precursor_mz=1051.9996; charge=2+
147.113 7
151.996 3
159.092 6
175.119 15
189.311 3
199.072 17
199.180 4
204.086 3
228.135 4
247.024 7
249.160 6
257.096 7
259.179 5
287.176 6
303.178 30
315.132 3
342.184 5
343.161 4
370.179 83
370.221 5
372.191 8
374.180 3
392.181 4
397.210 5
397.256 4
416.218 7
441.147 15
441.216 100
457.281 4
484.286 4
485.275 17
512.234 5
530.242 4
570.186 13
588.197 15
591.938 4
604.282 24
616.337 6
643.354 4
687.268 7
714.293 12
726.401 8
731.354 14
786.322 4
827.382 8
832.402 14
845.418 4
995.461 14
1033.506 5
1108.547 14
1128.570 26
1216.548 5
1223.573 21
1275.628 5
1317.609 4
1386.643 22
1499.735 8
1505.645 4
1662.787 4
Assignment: C[+39.9949]ILAYLYDLYTSC[+57.0215]SHLK
Confidence: moderate, 75%
Also possible: other (very low, 25%)
Fragment ions: 441.216 b(4) | 370.179 b(3) | 604.282 b(5) | 1386.643 y(11) | 1223.573 y(10) | 731.354 y(6) | 995.461 b(8) | 1108.547 b(9) | 832.402 y(7) | 1499.735 y(12) | 147.113 y(1) | 257.096 b(2) | 342.184 a(3) | 484.286 y(4) | 1662.787 y(13) | 397.256 y(3) | 392.181 int LYD

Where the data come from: The specimen is from Homo sapiens. Recorded for this sample: strain: HBLAK; material: cultured cells; genotype: empty vector control; health: benign urothelial; medium: CnT-Prime epithelial culture medium. Protein digestion was performed with trypsin. Fragment spectra were generated by HCD and measured on Q Exactive.